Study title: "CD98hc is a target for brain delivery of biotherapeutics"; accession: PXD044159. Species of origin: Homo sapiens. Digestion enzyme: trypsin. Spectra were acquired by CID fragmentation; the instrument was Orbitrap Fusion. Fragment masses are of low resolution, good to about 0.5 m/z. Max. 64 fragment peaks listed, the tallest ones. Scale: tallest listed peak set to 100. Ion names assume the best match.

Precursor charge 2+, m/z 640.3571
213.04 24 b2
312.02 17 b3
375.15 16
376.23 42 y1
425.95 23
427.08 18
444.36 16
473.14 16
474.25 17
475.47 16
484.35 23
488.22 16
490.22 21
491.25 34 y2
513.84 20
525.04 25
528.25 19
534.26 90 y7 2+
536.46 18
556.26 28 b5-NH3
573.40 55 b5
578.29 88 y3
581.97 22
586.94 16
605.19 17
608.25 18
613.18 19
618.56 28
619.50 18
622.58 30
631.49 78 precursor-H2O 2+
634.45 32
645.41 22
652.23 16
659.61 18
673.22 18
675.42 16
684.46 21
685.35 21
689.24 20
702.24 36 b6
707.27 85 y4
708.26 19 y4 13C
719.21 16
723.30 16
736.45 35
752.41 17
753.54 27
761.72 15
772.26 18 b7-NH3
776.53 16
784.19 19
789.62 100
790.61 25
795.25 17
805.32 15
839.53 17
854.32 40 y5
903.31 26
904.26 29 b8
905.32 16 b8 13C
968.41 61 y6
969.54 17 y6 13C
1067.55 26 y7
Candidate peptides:
1. LVVNFESDK[TMT6plex], 99%
Modified residues: a TMT 6/10/11-plex tag on K9
Formula: C55[13C]4H95N12[15N]O18
Calculated mass: 1278.7023 Da
Precursor error: -2.0 ppm
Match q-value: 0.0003
Observed mass: 1278.700 Da
Order not shown by the fragments: L1-V2